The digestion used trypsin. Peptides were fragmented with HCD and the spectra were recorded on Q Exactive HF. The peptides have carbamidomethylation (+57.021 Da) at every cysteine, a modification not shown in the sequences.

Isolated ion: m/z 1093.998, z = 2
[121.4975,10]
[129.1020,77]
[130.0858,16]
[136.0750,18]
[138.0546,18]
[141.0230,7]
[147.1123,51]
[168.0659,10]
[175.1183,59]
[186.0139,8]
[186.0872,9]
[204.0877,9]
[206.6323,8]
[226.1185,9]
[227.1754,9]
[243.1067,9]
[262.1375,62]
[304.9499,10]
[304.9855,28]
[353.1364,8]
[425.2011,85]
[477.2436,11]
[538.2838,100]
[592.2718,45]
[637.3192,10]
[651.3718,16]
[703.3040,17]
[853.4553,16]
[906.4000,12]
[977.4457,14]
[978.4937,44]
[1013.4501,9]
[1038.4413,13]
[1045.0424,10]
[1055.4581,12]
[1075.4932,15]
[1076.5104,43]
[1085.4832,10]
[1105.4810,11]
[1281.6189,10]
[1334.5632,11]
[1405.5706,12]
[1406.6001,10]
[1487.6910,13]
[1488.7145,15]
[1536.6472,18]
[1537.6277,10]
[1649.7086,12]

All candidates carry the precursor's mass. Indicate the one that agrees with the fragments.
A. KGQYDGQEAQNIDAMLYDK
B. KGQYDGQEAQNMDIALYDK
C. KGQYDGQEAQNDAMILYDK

(C)

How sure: 99%
Ion assignments:
y1: 147.1123
y2: 262.1375
y3: 425.2011
y4: 538.2838
y5: 651.3718
y7: 853.4553
y11: 1281.6189
b4: 477.2436
b5: 592.2718
b8: 906.4000
b9: 977.4457
b10: 1105.4810
b12: 1334.5632
b13: 1405.5706
b13^2: 703.3040
b14: 1536.6472
b15: 1649.7086
y1-H2O: 129.1020
y1-NH3: 130.0858
precursor-NH3^2: 1085.4832
internal GQ: 186.0872
internal IL: 227.1754
internal QN: 243.1067
imm Y: 136.0750